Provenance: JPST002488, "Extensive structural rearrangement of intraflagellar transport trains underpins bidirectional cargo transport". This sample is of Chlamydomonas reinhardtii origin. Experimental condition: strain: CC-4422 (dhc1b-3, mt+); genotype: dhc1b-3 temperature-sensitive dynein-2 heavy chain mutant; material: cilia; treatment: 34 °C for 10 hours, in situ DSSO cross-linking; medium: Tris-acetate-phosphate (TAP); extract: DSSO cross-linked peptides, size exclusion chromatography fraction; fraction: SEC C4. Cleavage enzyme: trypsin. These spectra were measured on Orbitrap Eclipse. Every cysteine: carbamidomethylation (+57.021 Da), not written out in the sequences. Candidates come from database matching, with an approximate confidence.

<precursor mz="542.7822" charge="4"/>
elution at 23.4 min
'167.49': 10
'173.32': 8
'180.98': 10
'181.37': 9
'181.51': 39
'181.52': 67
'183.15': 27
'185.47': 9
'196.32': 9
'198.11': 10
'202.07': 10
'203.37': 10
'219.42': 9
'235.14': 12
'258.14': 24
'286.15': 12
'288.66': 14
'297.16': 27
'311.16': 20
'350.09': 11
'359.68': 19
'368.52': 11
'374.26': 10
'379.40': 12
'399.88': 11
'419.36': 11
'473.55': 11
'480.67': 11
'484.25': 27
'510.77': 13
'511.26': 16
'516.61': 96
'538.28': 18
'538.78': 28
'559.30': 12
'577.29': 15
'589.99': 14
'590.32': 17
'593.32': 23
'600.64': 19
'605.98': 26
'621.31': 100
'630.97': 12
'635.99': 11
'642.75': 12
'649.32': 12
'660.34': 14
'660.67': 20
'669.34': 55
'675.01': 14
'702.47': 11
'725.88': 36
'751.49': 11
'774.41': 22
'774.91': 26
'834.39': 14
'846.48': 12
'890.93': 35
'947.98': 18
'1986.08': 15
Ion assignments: b5 621.31 | y13+++ 516.61 | y11++ 669.34 | y12++ 725.88 | b15++ 890.93 | b4 484.25 | y13++ isotope 774.91 | y2-NH3 258.14 | a5 593.32 | y13++ 774.41 | b5++ 311.16 | b6++ 359.68 | prec-H2O++++ 538.28 | b14++ 834.39 | y11-H2O++ 660.34 | b2 286.15 | y9-H2O++ 559.30
Sequence: ERPTHPLSDADREYLLQK
Probability: 90%
Chemical formula: C94H150N28O31
Monoisotopic mass: 2167.1022 Da
Precursor mass error: -1.1 ppm
Backbone bonds with an ion: 7 of 17
Species: Chlamydomonas reinhardtii
Observed mass: 2167.100 Da
Stretches of unproven order: E1-R2, P3-T4, S8-Y14, L16-K18